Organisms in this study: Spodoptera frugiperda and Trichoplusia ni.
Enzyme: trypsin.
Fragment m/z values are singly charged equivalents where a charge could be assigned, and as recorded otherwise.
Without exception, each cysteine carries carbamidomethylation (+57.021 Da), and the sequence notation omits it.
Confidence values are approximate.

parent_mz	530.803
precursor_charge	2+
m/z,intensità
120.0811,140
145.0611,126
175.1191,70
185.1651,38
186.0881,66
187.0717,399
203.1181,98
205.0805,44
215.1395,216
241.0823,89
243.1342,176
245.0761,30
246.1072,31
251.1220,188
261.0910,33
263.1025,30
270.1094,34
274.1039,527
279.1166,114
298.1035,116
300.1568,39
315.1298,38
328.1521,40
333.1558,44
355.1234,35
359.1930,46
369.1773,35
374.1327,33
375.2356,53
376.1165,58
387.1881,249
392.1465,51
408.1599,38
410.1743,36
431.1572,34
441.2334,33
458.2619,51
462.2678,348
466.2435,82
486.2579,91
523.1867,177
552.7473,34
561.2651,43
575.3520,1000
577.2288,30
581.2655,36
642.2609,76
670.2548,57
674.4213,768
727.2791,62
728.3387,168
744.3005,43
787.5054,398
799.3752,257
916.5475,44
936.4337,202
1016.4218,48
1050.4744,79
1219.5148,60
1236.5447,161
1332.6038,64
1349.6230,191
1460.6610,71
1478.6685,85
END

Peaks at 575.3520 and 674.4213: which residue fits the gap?
The gap comes to 99.0693. The residue that fits is valine (V), residue mass 99.0684.

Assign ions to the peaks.
575.3520 y(5); 674.4213 y(6); 274.1039 b(3); 187.0717 internal GE; 787.5054 y(7); 462.2678 y(4); 387.1881 b(4); 215.1395 internal EL-CO; 243.1342 internal EL; 145.0611 b(2); 486.2579 b(5); 175.1191 y(1); 375.2356 y(3); 458.2619 a(5); 359.1930 a(4); 916.5475 y(8); 300.1568 internal GEL; 369.1773 b(4)-H2O; 246.1072 a(3)

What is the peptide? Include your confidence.
SGELVISSLR, secure

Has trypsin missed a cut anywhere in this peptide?
None.